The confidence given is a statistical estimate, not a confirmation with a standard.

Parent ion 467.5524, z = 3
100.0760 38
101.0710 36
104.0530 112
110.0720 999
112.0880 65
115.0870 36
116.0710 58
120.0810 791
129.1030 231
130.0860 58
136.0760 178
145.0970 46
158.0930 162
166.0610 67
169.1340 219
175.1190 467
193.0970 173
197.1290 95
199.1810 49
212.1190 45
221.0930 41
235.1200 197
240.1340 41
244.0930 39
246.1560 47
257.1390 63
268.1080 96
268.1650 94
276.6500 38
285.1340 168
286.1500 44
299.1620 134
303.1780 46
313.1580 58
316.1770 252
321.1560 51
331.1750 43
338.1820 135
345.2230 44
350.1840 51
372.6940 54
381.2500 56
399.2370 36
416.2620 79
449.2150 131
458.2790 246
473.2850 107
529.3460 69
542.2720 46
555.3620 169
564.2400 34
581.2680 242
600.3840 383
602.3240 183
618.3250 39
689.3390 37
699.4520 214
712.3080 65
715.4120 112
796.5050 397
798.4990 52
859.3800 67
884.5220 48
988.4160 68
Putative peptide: FHKEFMDQYR, probability 99%
Mods: none
Molecular formula: C64H89N17O17S
Mass error: +0.8 ppm
Bonds covered: 7 of 9
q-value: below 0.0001
Peak annotations: y1 (175.1190); y2 (338.1820); y4 (581.2680); y5 (712.3080); y6 (859.3800); y7 (988.4160); b2 (285.1340); b4 (542.2720); b5 (689.3390); y1-NH3 (158.0930); y2-NH3 (321.1560); y3-NH3 (449.2150); y4-NH3 (564.2400); a2 (257.1390); int. DQ (244.0930); immonium Q (101.0710); immonium M (104.0530); immonium H (110.0720); immonium R-NH3 (112.0880); immonium F (120.0810); immonium Y (136.0760)

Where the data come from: The sample derives from Neurospora crassa. Conditions of this sample: strain: FGSC 2489; genotype: wild type; medium: Vogel's salts, pre-grown on 2% sucrose; treatment: D-galacturonic acid + L-rhamnose; dose: 1 mM each; time: 2 minute. The sample was digested using trypsin. Spectra from Q Exactive.